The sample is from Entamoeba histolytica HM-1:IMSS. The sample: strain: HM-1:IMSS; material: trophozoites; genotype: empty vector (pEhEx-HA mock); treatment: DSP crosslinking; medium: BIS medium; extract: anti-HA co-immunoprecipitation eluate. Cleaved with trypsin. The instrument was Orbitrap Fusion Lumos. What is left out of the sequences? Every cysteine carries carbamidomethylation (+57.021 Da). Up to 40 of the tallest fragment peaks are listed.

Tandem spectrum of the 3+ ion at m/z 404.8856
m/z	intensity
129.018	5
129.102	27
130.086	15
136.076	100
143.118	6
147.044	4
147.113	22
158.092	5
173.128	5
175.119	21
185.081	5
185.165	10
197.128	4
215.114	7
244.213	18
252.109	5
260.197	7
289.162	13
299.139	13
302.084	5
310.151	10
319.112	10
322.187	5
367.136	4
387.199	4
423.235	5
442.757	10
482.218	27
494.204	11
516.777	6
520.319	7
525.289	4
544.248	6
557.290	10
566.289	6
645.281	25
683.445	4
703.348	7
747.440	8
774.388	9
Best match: VDNHNIIM(+15.99)IK
Estimated confidence: 0.99
Formula: C52H89N15O16S | Theoretical neutral mass: 1211.6332 Da | Precursor mass error: +1.4 ppm | Explained intensity: 24% | Taxon: Entamoeba histolytica | Precursor neutral mass: 1211.635 Da
Fragment assignments:
- y1-H2O, 129.102
- y1-NH3, 130.086
- y1, 147.113
- y2, 260.197
- y7^2+, 442.757
- y4, 520.319
- y9-CH4SO^2+, 525.289
- y9^2+, 557.290
- y6-CH4SO, 683.445
- y6, 747.440